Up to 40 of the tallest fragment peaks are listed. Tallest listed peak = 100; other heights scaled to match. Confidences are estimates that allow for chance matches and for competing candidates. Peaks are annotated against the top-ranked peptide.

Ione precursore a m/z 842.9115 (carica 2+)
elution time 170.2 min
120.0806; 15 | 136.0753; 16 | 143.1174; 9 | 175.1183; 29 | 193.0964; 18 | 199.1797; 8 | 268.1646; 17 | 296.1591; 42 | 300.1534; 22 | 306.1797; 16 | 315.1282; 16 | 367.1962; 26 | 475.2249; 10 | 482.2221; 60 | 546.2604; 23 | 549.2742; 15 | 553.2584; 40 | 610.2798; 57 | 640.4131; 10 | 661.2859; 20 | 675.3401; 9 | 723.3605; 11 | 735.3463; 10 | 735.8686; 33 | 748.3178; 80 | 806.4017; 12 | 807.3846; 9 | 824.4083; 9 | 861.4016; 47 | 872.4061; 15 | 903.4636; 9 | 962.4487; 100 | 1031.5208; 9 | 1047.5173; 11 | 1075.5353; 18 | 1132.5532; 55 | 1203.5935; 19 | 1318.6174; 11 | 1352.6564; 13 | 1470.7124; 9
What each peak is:
m/z 175.1183: y1 +R
m/z 475.2249: y4 +NAD
m/z 546.2604: y5 +A
m/z 661.2859: y6 +D
m/z 748.3178: y7 +S
m/z 861.4016: y8 +I
m/z 962.4487: y9 +T
m/z 1075.5353: y10 +L
m/z 1132.5532: y11 +G
m/z 1203.5935: y12 +A
m/z 1318.6174: y13 +D
m/z 296.1591: b3 +(pyro)-QAI
m/z 367.1962: b4 +A
m/z 482.2221: b5 +D
m/z 553.2584: b6 +A
m/z 610.2798: b7 +G
m/z 723.3605: b8 +L
m/z 824.4083: b9 +T
m/z 806.4017: b9-H2O
m/z 807.3846: b9-NH3
m/z 268.1646: a3
m/z 300.1534: int. IAD
m/z 315.1282: int. ADAG
Proposed peptide: (pyro)-QAIADAGLTISDANADR, high, 99%
PTMs: cyclisation to pyroglutamate on the N-terminus
Precursor error: +1.2 ppm
Precursor neutral mass: 1683.808 Da
Order taken from the database: Q1-I3, N14-D16

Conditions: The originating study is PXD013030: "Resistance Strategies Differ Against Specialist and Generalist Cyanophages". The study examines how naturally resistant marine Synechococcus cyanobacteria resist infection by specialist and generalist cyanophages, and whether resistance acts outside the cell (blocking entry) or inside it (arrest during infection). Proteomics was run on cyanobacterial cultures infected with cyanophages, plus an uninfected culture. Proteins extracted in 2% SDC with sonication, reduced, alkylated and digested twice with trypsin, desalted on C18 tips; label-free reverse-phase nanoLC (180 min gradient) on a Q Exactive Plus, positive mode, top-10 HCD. Conditions of this sample: organism: Synechococcus; treatment: cyanophage infection. Digestion was done with trypsin. Ions fragmented via HCD.